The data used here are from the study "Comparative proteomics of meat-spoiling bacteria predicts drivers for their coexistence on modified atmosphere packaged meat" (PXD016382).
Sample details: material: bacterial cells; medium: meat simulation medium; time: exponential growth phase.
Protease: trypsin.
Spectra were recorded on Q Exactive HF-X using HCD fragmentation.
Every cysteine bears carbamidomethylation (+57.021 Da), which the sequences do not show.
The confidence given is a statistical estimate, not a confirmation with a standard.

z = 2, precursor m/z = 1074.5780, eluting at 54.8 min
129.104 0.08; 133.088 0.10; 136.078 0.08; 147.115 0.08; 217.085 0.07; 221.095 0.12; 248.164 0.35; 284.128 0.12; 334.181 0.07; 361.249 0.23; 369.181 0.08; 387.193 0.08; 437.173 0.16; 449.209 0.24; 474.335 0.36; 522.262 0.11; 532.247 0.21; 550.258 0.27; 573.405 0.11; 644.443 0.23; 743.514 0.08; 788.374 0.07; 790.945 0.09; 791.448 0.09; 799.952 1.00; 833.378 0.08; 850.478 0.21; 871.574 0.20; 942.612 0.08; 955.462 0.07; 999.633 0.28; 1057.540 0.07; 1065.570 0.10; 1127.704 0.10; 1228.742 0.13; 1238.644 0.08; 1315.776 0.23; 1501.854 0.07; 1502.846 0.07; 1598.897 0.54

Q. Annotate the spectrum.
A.
* 147.115 = y1
* 248.164 = y2
* 361.249 = y3
* 474.335 = y4
* 573.405 = y5
* 644.443 = y6
* 743.514 = y7
* 871.574 = y9
* 942.612 = y10
* 999.633 = y11
* 1127.704 = y12
* 1228.742 = y13
* 1315.776 = y14
* 1501.854 = y16
* 1598.897 = y17
* 799.952 = y17^2+
* 850.478 = y18^2+
* 221.095 = b2
* 334.181 = b3
* 449.209 = b4
* 550.258 = b5
* 833.378 = b8
* 129.104 = y1-18
* 790.945 = y17-18^2+
* 532.247 = b5-18
* 522.262 = a5
* 1065.570 = prec-18^2+
* 217.085 = int. DT
* 284.128 = int. PGE
* 387.193 = int. GLDT
* 136.078 = Imm-Y
* 791.448 = y17-18^2+ 13C
* 1502.846 = y16 13C

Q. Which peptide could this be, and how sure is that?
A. YGLDTPGESTQGAGAVAVLITK
Reliability: firm, 99%

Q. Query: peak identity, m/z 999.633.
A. Assignment for m/z 999.633: y11, i.e. the last 11 residues (GAGAVAVLITK), charge 1+.

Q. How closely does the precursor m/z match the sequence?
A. The calculated m/z comes out at 1074.5628, for an error of +14.2 ppm.

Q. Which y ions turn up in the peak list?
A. y1, y2, y3, y4, y5, y6, y7, y9, y10, y11, y12, y13, y14, y16, y17 and y18.